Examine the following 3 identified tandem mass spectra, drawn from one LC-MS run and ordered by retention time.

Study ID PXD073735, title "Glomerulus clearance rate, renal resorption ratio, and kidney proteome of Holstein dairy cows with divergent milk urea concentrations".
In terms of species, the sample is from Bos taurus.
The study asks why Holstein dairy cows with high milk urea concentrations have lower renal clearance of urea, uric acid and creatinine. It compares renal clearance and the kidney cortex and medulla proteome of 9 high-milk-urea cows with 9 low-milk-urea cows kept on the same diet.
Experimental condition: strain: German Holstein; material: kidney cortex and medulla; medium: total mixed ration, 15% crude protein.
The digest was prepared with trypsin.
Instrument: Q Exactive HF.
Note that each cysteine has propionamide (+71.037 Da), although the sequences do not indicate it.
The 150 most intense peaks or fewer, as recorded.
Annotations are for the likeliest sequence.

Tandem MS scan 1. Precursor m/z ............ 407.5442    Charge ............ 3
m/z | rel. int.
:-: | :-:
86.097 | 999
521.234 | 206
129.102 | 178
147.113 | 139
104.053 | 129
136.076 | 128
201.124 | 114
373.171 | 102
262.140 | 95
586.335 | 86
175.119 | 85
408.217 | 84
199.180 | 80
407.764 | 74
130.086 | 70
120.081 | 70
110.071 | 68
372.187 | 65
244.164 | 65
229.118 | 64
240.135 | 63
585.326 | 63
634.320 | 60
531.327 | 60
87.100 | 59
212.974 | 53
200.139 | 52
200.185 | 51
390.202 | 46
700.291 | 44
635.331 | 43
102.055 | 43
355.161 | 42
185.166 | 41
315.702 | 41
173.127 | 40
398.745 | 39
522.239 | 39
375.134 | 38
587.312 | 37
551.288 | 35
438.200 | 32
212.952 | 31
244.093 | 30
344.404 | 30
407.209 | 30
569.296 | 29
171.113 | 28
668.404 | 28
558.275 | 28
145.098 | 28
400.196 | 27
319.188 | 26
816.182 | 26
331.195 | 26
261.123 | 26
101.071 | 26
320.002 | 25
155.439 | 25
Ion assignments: 86.097 -> imm L/I | 87.100 -> imm L/I isotope | 101.071 -> imm Q | 102.055 -> a1+ | 104.053 -> imm M | 129.102 -> y1-H2O+ | 130.086 -> y1-NH3+ | 147.113 -> y1+ | 201.124 -> int DL-CO | 229.118 -> int DL | 240.135 -> b2-H2O+ | 244.093 -> int QD | 261.123 -> y4++ | 262.140 -> y2+ | 355.161 -> b3-H2O+ | 372.187 -> y3-H2O+ | 373.171 -> b3+ | 375.134 -> int MQD | 390.202 -> y3+ | 521.234 -> y4+ | 522.239 -> y4+ isotope | 569.296 -> b5-H2O+ | 587.312 -> b5+ | 634.320 -> y5+
Match: EKDLTLMQDK
ID confidence: firm, 99%

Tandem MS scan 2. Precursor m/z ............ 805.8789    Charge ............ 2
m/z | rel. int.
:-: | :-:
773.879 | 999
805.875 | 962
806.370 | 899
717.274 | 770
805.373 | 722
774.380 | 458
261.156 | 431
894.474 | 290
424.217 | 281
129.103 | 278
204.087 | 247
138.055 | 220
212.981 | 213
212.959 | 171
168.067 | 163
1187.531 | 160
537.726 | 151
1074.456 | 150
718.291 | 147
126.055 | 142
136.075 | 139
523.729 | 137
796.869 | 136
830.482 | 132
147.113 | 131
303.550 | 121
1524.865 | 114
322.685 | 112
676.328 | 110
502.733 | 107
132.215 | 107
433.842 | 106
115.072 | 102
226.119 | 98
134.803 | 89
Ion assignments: 129.103 -> y1-H2O+ | 136.075 -> imm Y | 147.113 -> y1+ | 261.156 -> y2+ | 424.217 -> y3+ | 537.726 -> b9++ | 717.274 -> b6+ | 773.879 -> prec-CH4SO++ | 774.380 -> prec-CH4SO++ isotope | 796.869 -> prec-H2O++ | 805.875 -> prec++ | 806.370 -> prec++ isotope | 894.474 -> y7+ | 1074.456 -> b9+ | 1187.531 -> b10+
Match: SEDRNDPM(ox)LLYNK
ID confidence: good, 90%

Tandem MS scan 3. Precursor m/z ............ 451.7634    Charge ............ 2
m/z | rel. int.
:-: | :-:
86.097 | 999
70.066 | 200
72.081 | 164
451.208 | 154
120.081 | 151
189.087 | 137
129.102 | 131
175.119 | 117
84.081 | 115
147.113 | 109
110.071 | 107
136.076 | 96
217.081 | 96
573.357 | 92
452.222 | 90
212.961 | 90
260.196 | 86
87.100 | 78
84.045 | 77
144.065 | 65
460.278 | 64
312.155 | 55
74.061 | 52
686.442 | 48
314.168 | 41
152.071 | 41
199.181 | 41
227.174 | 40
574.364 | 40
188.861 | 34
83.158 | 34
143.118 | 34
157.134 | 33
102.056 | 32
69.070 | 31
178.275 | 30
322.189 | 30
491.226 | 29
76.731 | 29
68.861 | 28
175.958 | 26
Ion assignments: 74.061 -> imm T | 84.045 -> imm E-H2O | 84.081 -> imm K-NH3 | 86.097 -> imm L/I | 87.100 -> imm L/I isotope | 102.056 -> imm E | 129.102 -> y1-H2O+ | 147.113 -> y1+ | 189.087 -> a2+ | 199.181 -> int LL-CO | 217.081 -> b2+ | 227.174 -> int LL | 260.196 -> y2+ | 312.155 -> b3-H2O+ | 314.168 -> int LAE | 460.278 -> y4+ | 573.357 -> y5+ | 574.364 -> y5+ isotope | 686.442 -> y6+
Match: DTLLAELK
ID confidence: firm, 99%